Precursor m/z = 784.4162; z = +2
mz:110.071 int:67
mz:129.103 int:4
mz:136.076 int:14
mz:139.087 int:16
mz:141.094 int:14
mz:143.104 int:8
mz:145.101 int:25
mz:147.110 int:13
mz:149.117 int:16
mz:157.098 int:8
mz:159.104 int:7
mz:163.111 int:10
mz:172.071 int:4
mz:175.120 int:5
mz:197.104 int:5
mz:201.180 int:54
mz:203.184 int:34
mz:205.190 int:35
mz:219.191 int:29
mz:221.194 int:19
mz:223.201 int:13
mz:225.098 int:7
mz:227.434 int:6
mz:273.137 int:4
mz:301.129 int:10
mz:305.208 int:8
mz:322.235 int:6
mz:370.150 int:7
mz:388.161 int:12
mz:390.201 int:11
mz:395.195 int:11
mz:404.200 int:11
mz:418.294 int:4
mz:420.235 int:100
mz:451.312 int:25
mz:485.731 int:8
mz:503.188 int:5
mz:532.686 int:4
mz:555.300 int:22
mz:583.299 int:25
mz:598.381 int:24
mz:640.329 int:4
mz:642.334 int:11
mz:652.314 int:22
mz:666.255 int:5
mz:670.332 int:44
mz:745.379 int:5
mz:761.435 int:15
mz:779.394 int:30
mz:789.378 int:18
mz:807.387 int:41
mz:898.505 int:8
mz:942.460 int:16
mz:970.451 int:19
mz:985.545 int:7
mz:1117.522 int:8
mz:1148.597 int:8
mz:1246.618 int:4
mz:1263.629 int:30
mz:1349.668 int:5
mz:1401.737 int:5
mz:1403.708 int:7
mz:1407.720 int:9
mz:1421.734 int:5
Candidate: [iTRAQ8plex]-DYSHYFK[iTRAQ8plex] (99%)
Modified residues: an iTRAQ 8-plex tag on the N-terminus and an iTRAQ 8-plex tag on K7
Mass error: -7.2 ppm
Intensity explained: 58%
Bond coverage: 6 of 6
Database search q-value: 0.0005
Interpreted peaks:
mz:110.071 int:67 [imm H]
mz:129.103 int:4 [?]
mz:136.076 int:14 [imm Y]
mz:139.087 int:16 [?]
mz:141.094 int:14 [?]
mz:143.104 int:8 [?]
mz:145.101 int:25 [?]
mz:147.110 int:13 [?]
mz:149.117 int:16 [?]
mz:157.098 int:8 [?]
mz:159.104 int:7 [?]
mz:163.111 int:10 [?]
mz:172.071 int:4 [?]
mz:175.120 int:5 [?]
mz:197.104 int:5 [internal SH-CO]
mz:201.180 int:54 [?]
mz:203.184 int:34 [?]
mz:205.190 int:35 [?]
mz:219.191 int:29 [?]
mz:221.194 int:19 [?]
mz:223.201 int:13 [?]
mz:225.098 int:7 [internal SH]
mz:227.434 int:6 [?]
mz:273.137 int:4 [?]
mz:301.129 int:10 [internal HY]
mz:305.208 int:8 [intact tag]
mz:322.235 int:6 [?]
mz:370.150 int:7 [internal YSH-H2O]
mz:388.161 int:12 [internal YSH]
mz:390.201 int:11 [?]
mz:395.195 int:11 [b4-H2O++]
mz:404.200 int:11 [b4++]
mz:418.294 int:4 [?]
mz:420.235 int:100 [b1+]
mz:451.312 int:25 [y1+]
mz:485.731 int:8 [b5++]
mz:503.188 int:5 [?]
mz:532.686 int:4 [?]
mz:555.300 int:22 [a2+]
mz:583.299 int:25 [b2+]
mz:598.381 int:24 [y2+]
mz:640.329 int:4 [?]
mz:642.334 int:11 [a3+]
mz:652.314 int:22 [b3-H2O+]
mz:666.255 int:5 [?]
mz:670.332 int:44 [b3+]
mz:745.379 int:5 [?]
mz:761.435 int:15 [y3+]
mz:779.394 int:30 [a4+]
mz:789.378 int:18 [b4-H2O+]
mz:807.387 int:41 [b4+]
mz:898.505 int:8 [y4+]
mz:942.460 int:16 [a5+]
mz:970.451 int:19 [b5+]
mz:985.545 int:7 [y5+]
mz:1117.522 int:8 [b6+]
mz:1148.597 int:8 [y6+]
mz:1246.618 int:4 [?]
mz:1263.629 int:30 [?]
mz:1349.668 int:5 [?]
mz:1401.737 int:5 [?]
mz:1403.708 int:7 [?]
mz:1407.720 int:9 [?]
mz:1421.734 int:5 [?]

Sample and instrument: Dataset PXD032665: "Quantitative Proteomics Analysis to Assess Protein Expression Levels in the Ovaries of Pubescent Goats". Taxon: Capra hircus. Sample details: strain: Anhui white goat; material: ovary; itraq mix: prepubertal and pubertal ovaries. enzyme=trypsin. Instrument = Q Exactive HF.